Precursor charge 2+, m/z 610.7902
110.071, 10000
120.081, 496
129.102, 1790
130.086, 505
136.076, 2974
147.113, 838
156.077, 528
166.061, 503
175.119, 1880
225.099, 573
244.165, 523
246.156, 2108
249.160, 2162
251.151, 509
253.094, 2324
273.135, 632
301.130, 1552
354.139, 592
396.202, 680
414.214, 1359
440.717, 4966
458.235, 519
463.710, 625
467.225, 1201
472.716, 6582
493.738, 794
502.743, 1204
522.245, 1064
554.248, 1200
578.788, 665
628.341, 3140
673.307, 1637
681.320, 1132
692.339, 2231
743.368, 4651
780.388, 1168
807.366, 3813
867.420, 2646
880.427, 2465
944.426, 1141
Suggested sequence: LYHDGLM[Oxidation]EAR, secure
Mods: oxidation on M7
Chemical formula: C52H81N15O17S
Calculated mass: 1219.5656 Da
Error: +0.2 ppm
Matched intensity: 79%
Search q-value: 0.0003
Precursor neutral mass: 1219.566 Da
Ion assignments: 175.12 -> y(1); 246.16 -> y(2); 692.34 -> y(6); 807.37 -> y(7); 944.43 -> y(8); 472.72 -> y(8) 2+; 554.25 -> y(9) 2+; 414.21 -> b(3); 458.24 -> y(4)-CH4SO; 628.34 -> y(6)-CH4SO; 743.37 -> y(7)-CH4SO; 880.43 -> y(8)-CH4SO; 440.72 -> y(8)-CH4SO 2+; 463.71 -> y(8)-H2O 2+; 522.25 -> y(9)-CH4SO 2+; 396.20 -> b(3)-H2O; 249.16 -> a(2); 578.79 -> precursor-CH4SO 2+; 225.10 -> HD-CO internal; 253.09 -> HD internal; 273.14 -> YH-CO internal; 301.13 -> YH internal; 110.07 -> immonium H; 136.08 -> immonium Y

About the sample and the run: The proteins underwent trypsin digestion. The fragmentation method was HCD, and the measurements were made on Orbitrap Exploris 480.